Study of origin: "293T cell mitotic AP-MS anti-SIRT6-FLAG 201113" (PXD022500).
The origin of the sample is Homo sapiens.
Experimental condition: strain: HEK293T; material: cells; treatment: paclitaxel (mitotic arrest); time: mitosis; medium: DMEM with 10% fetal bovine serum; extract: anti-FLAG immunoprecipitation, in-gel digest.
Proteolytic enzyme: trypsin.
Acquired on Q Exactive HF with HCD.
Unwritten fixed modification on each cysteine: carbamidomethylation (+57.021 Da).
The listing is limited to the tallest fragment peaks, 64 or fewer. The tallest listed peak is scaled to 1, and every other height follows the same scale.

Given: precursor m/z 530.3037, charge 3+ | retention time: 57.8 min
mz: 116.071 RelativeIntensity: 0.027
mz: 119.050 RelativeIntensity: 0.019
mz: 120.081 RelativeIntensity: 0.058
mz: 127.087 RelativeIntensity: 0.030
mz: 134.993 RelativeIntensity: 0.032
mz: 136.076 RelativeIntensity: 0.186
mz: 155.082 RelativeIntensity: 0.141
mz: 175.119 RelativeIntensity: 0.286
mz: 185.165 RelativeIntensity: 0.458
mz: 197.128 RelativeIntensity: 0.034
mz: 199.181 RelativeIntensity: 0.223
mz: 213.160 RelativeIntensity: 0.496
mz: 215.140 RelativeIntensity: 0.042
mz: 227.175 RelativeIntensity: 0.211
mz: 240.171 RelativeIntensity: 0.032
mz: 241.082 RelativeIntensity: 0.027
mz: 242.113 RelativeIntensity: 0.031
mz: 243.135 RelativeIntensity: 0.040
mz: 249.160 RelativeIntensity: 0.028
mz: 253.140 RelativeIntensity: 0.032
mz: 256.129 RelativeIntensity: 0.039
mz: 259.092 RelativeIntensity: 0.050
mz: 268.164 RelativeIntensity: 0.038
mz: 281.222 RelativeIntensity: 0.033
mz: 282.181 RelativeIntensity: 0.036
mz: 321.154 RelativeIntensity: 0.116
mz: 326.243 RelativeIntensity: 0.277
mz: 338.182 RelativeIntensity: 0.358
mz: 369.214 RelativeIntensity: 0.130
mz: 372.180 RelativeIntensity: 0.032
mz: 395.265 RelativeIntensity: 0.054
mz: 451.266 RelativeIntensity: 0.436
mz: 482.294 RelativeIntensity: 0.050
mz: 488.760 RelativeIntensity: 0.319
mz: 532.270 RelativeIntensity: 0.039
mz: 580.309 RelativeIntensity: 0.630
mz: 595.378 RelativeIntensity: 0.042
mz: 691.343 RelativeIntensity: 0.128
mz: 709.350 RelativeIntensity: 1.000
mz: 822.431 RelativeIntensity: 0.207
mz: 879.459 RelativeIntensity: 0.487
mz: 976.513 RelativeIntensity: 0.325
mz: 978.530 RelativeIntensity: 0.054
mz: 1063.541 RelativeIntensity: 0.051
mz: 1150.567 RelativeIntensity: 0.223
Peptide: VLLLSSPGLEELYR, very high
Mods: none
Precursor error: +1.3 ppm
Precursor neutral mass: 1587.889 Da
Fragment assignments:
* 709.35 = y5
* 580.31 = y4
* 213.16 = b2
* 879.46 = y7
* 185.17 = a2
* 451.27 = y3
* 338.18 = y2
* 976.51 = y8
* 488.76 = y8++
* 175.12 = y1
* 326.24 = b3
* 1150.57 = y10
* 199.18 = internal-LL-CO
* 227.18 = internal-LL
* 822.43 = y6
* 136.08 = immonium Y
* 155.08 = internal-PG
* 691.34 = y5-H2O
* 321.15 = y2-NH3
* 1063.54 = y9
* 259.09 = internal-EE
* 215.14 = internal-LE-CO
* 595.38 = b6-H2O
* 243.14 = internal-LE
* 532.27 = y9++
* 268.16 = internal-PGL
* 242.11 = internal-SPG
* 127.09 = internal-PG-CO
* 241.08 = internal-EE-H2O